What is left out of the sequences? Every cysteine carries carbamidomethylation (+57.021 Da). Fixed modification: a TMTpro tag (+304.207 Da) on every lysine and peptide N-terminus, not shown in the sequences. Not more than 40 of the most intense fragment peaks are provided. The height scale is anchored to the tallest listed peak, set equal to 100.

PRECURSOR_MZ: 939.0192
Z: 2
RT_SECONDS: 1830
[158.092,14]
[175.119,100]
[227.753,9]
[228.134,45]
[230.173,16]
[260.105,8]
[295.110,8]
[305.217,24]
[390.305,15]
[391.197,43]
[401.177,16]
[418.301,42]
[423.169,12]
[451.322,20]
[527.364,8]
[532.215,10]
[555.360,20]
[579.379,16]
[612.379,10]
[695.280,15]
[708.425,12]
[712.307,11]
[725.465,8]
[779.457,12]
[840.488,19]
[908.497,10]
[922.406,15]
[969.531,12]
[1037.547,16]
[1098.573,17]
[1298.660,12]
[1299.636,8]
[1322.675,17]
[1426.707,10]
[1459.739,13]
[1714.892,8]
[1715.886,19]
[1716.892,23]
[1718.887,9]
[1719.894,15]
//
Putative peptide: LHGLDEEAEQK - 99%
Chemical formula: C69[13C]14H135N17[15N]4O27 | Calculated mass: 1876.0187 Da | Precursor error: +2.7 ppm | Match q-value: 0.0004 | Observed mass: 1876.024 Da | Order taken from the database: none
Marked peaks:
305.217  whole tag
390.305  a1
418.301  b1
451.322  y1
527.364  a2
555.360  b2
579.379  y2
612.379  b3
708.425  y3
725.465  b4
779.457  y4
840.488  b5
908.497  y5
969.531  b6
1037.547  y6
1098.573  b7
1298.660  b9
1322.675  y9
1426.707  b10
1459.739  y10

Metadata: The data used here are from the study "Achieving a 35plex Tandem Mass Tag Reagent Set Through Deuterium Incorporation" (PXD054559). The analysed material came from Homo sapiens. The sample: material: cells. Protease: trypsin. Fragmentation used: HCD.